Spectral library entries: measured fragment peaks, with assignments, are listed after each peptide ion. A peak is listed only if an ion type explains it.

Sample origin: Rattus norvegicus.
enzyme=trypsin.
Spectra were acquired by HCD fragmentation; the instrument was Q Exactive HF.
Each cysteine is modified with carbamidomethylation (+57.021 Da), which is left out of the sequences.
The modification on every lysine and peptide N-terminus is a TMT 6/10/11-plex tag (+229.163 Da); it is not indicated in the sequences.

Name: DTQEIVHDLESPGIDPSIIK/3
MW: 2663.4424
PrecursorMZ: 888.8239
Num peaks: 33
110.072 486 imm. H
155.082 57 int PG
230.171 282 intact tag
253.094 120 int HD
376.276 462 y(1)
383.192 221 int PGID
489.360 233 y(2)
495.221 54 int HDLE
526.782 143 b(7)++
584.297 774 b(8)++
602.451 50 y(3)
640.839 292 b(9)++
703.345 164 b(4)
705.360 469 b(10)++
739.871 264 b(11)-H2O++
748.877 334 b(11)++
786.531 999 y(5)
816.432 282 b(5)
825.916 113 b(13)++
873.453 67 b(14)-H2O++
875.479 50 y(14)++
882.464 119 b(14)++
901.558 258 y(6)
915.500 428 b(6)
939.971 180 b(15)++
1052.557 57 b(7)
1167.574 53 b(8)
1168.723 367 y(9)
1255.766 132 y(10)
1384.785 57 y(11)
1409.710 62 b(10)
1478.733 67 b(11)-H2O
1496.742 65 b(11)
Conf.: high, 99%